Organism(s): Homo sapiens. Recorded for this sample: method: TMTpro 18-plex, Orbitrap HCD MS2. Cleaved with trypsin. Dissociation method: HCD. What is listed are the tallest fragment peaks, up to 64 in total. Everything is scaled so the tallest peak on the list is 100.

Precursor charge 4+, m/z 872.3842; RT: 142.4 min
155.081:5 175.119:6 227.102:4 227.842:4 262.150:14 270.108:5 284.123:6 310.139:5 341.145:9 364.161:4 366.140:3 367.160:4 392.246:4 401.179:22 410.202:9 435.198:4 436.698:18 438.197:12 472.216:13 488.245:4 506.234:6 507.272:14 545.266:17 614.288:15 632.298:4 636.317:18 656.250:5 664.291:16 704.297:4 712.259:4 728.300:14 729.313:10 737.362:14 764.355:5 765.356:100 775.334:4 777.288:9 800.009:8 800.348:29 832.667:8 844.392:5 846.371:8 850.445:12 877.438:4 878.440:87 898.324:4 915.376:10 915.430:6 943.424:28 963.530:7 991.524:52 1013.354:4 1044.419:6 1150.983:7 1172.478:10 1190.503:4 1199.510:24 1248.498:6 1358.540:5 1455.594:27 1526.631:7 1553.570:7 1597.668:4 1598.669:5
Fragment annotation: y1 +R = 175.12, y2 +S = 262.15, y4 +PE = 488.25, y5 +G = 545.27, y6 +S[Phospho] = 712.26, y8 +AD = 898.32, y9 +D = 1013.35, y15 = 1553.57, y15++ = 777.29, y25++ = 1248.50, y25+++ = 832.67, b1 +[TMTpro]-S = 392.25, b2 +D = 507.27, b3 +E = 636.32, b4 +E = 765.36, b5 +L = 878.44, b6 +L = 991.52, y6-H3PO4 = 614.29, y7-H3PO4 = 729.31, y8-H3PO4 = 800.35, y9-H3PO4 = 915.38, y10-H3PO4 = 1044.42, y12-H3PO4 = 1172.48, y14-H3PO4 = 1358.54, y15-H3PO4 = 1455.59, y15-H3PO4++ = 728.30, y16-H3PO4 = 1526.63, y17-H3PO4 = 1597.67, y24-H3PO4++ = 1150.98, y25-H3PO4++ = 1199.51, a4 = 737.36, a5 = 850.45, a6 = 963.53, internal PG = 155.08, internal PE = 227.10, internal PDG = 270.11, internal PGE = 284.12, internal PPD = 310.14, internal PDGA = 341.15, internal PEH = 364.16, internal PPDG = 367.16, internal APEH = 435.20, internal PPDGA = 438.20, internal PEHAA = 506.23, y17-H3PO4 13C = 1598.67
Putative peptide: [TMTpro]-SDEELLPPDGAPEHAAPGEGAEDADS[Phospho]GPESR, probability 99%
Molecular formula: C135[13C]7H218N37[15N]2O61P | Theoretical neutral mass: 3485.5069 Da | Precursor error: +0.2 ppm | Matched intensity: 79% | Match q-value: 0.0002 | Protein: Sal-like protein 3 (SALL3, Q9BXA9) | Measured neutral mass: 3485.508 Da | Residues the ladder does not order: P7-A16, P17-E22, A24-D25, P28-E29